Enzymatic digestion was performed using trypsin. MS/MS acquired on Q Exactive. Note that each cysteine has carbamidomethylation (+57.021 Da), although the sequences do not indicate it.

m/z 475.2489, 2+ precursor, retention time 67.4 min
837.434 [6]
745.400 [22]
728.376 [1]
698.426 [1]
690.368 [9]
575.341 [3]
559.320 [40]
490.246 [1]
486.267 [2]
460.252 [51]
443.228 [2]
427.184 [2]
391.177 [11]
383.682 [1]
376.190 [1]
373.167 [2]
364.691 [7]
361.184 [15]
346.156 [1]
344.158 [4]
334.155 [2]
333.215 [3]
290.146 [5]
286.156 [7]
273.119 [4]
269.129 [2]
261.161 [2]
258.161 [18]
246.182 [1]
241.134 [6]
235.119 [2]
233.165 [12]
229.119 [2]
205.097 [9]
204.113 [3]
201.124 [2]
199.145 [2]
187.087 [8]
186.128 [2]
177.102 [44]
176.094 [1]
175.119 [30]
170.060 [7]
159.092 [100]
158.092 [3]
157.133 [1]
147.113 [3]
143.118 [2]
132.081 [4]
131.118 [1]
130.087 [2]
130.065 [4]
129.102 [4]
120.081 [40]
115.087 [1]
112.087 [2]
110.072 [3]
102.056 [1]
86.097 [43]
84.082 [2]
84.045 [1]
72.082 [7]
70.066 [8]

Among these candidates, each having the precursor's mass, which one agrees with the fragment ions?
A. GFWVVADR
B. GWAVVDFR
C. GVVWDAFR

Select A (GFWVVADR). b and y ions matched to peaks: 9 for A, 1 for B and 1 for C.

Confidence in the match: confident, 99%
Interpreted peaks: 159.092 immonium W, 460.252 y4, 177.102 a2, 559.320 y5, 120.081 immonium F, 175.119 y1, 745.400 y6, 258.161 int(WV-CO), 361.184 y3, 391.177 b3, 205.097 b2, 187.087 b2-H2O, 364.691 y6-NH3^2, 72.082 immonium V, 286.156 int(WV), 290.146 y2, 273.119 y2-NH3, 344.158 y3-NH3, 158.092 y1-NH3, 443.228 y4-NH3, 373.167 b3-H2O, 199.145 int(VV), 112.087 immonium R-NH3, 334.155 int(FW), 728.376 y6-NH3, 490.246 b4
Likely co-fragmented peptide: LFDLESVK [z=2] - 147.113 y1, 246.182 y2, 261.161 b2, 333.215 y3, 376.190 b3, 575.341 y5, 690.368 y6, 837.434 y7